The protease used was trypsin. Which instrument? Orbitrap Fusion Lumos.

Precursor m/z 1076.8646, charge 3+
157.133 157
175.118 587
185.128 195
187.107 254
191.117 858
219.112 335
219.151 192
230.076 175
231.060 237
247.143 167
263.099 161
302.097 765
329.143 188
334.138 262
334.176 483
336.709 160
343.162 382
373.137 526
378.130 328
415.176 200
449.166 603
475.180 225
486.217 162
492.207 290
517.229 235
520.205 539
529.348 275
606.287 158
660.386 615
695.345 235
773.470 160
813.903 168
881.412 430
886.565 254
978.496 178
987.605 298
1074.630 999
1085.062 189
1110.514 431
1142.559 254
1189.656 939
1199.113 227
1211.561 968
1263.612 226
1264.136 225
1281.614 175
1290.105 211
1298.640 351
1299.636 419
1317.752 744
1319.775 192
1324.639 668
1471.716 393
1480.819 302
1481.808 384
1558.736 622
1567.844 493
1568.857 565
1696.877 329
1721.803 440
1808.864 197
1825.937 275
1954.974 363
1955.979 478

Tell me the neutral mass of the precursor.
3227.572 Da, which is the difference m/z − 1.00728 multiplied by 3.

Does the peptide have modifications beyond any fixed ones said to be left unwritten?
Negative.

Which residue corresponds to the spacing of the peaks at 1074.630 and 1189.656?
The distance between the peaks is 115.026, which fits the residue mass of aspartate (D), 115.027.

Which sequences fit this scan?
#1 AFDEAIAELDTLNEESYKDSTLIMQLLR, 0.90

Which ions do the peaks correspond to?
175.118 = y1, 191.117 = a2, 219.112 = b2, 334.138 = b3, 373.137 = int NEE, 486.217 = int LNEE, 529.348 = y4, 660.386 = y5, 773.470 = y6, 886.565 = y7, 987.605 = y8, 1074.630 = y9, 1189.656 = y10, 1317.752 = y11, 1480.819 = y12, 1567.844 = y13, 1568.857 = y13 isotope, 1696.877 = y14, 1825.937 = y15

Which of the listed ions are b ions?
b2 and b3.

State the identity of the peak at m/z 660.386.
m/z 660.386 is due to y5, that is, the last 5 residues (MQLLR), charge 1+.